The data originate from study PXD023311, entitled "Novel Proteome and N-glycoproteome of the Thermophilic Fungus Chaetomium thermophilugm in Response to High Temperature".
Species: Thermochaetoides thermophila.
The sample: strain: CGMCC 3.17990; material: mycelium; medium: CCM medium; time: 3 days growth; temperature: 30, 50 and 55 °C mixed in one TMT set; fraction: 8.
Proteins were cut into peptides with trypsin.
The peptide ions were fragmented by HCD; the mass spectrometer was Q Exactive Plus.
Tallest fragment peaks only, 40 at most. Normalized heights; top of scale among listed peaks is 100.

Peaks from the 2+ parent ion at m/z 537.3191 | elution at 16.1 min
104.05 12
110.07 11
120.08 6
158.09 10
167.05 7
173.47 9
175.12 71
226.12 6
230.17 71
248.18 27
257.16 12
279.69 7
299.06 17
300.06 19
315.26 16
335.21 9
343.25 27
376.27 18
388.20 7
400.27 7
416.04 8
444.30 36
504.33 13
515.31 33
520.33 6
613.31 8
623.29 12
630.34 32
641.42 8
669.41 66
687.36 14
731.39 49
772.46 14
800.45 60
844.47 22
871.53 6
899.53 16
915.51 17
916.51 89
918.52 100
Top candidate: [TMT6plex]-ITPQMVR
How sure: firm, 99%
Elemental formula: C44[13C]4H85N12[15N]O12S
Theoretical neutral mass: 1072.6266 Da
Precursor mass error: -2.7 ppm
Backbone bonds with an ion: 5 of 6
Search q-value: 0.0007
Protein match: ATP-dependent 6-phosphofructokinase (CTHT_0014530, G0S1R4)
Protein positions: 414-420
Organism: Chaetomium thermophilum
Neutral mass: 1072.624 Da
What each peak is: {"y1": 175.12, "y5": 630.34, "y6": 731.39, "b1": 343.25, "b2": 444.30, "b4": 669.41, "b5": 800.45, "b6": 899.53, "y1-NH3": 158.09, "y2-NH3": 257.16, "y3-NH3": 388.20, "y5-NH3": 613.31, "a1": 315.26, "a4": 641.42, "a5": 772.46, "int. PQ": 226.12, "Imm-M": 104.05, "tag ion": 230.17}